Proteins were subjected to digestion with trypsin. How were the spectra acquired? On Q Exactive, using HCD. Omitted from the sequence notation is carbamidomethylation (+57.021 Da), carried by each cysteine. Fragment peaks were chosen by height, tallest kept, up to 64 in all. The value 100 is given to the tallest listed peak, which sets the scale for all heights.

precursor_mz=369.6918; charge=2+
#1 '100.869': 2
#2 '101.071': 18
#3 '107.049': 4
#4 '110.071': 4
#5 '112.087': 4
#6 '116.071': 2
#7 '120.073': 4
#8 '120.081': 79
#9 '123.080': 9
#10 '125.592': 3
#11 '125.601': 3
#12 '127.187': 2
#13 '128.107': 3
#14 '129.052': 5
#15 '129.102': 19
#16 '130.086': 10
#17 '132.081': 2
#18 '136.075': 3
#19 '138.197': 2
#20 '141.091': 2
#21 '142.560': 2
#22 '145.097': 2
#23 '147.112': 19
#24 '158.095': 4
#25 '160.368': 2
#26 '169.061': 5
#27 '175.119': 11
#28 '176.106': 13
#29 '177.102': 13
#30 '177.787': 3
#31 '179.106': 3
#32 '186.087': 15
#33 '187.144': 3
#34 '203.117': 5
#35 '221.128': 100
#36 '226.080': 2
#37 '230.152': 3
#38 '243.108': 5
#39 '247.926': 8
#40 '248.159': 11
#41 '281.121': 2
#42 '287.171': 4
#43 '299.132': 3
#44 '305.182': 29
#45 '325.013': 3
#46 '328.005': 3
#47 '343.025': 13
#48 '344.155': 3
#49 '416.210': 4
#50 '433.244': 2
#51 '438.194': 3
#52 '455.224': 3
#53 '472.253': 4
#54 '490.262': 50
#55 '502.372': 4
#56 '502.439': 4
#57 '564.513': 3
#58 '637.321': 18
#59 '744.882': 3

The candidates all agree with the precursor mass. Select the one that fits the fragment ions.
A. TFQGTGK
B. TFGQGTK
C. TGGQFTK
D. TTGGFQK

Answer: B
The b and y ion matches total 4 for A, 6 for B, 4 for C and 2 for D.

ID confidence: 99%
Marked peaks: 147.112 -> y1, 248.159 -> y2, 305.182 -> y3, 433.244 -> y4, 490.262 -> y5, 637.321 -> y6, 129.102 -> y1-H2O, 130.086 -> y1-NH3, 230.152 -> y2-H2O, 287.171 -> y3-H2O, 416.210 -> y4-NH3, 472.253 -> y5-H2O, 221.128 -> a2, 186.087 -> GQ internal, 243.108 -> GQG internal, 344.155 -> GQGT internal, 101.071 -> imm. Q, 120.081 -> imm. F